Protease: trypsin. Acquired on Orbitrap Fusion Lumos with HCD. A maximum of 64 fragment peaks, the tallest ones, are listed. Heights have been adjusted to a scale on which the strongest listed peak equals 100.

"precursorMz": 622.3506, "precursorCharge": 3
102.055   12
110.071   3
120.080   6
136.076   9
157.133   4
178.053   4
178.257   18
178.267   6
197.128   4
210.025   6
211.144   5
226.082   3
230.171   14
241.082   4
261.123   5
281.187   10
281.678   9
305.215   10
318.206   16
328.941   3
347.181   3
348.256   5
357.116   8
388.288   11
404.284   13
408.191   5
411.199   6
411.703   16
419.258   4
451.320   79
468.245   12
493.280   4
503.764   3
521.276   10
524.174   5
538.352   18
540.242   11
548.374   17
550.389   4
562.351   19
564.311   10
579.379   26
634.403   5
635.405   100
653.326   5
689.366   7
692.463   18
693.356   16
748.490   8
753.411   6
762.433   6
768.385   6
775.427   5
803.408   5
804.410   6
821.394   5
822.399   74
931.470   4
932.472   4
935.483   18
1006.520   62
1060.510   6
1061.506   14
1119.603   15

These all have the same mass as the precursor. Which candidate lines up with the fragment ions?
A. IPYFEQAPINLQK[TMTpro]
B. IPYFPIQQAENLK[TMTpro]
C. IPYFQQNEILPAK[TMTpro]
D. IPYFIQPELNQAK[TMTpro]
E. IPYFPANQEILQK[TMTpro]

E: IPYFPANQEILQK[TMTpro].

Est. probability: 90%
Peak annotations: y(1) (451.320); y(2) (579.379); y(2)-NH3 (562.351); y(3) (692.463); imm. E (102.055); int. PANQE (540.242); intact tag (305.215); b(4) (521.276); y(2)-NH3^2+ (281.678); imm. Y (136.076); b(6) (689.366); b(9) (1060.510); int. PANQ (411.199); imm. F (120.080); b(7) (803.408); int. PYF (408.191); int. PANQEI (653.326); b(2) (211.144); a(4) (493.280); b(8) (931.470)